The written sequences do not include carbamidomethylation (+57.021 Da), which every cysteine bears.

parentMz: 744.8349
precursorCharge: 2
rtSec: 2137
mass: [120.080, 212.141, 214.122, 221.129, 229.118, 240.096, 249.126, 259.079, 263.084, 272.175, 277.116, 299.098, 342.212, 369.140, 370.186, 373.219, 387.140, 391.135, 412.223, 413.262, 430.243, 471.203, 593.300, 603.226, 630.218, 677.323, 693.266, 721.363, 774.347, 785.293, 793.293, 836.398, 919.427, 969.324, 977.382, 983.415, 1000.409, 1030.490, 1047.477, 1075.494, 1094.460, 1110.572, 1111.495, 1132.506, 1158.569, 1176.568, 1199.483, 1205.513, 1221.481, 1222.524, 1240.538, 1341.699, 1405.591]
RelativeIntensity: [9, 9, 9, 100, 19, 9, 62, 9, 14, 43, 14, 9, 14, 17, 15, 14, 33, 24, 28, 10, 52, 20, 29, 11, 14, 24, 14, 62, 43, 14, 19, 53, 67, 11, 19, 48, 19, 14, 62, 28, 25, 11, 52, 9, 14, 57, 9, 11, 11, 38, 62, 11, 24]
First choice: TFEQM[Oxidation]DQYGTPR
Estimated probability: 99%
Could also be: none found
Formula: C63H93N17O23S
Theoretical neutral mass: 1487.6351 Da
Intensity explained: 48%
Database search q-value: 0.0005
Precursor neutral mass: 1487.655 Da
Peak assignments: immonium F at 120.080, a(2) at 221.129, b(2) at 249.126, y(2) at 272.175, y(3) at 373.219, y(4)-H2O at 412.223, y(4) at 430.243, y(5) at 593.300, y(6) at 721.363, y(7) at 836.398, y(8) at 983.415, y(9)-NH3 at 1094.460, y(9) at 1111.495, b(10)-H2O at 1199.483, y(10)-H2O at 1222.524, y(10) at 1240.538

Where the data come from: Sample species: Arabidopsis thaliana. Proteolysis was carried out with trypsin. The mass spectrometer used for acquisition was TripleTOF 5600.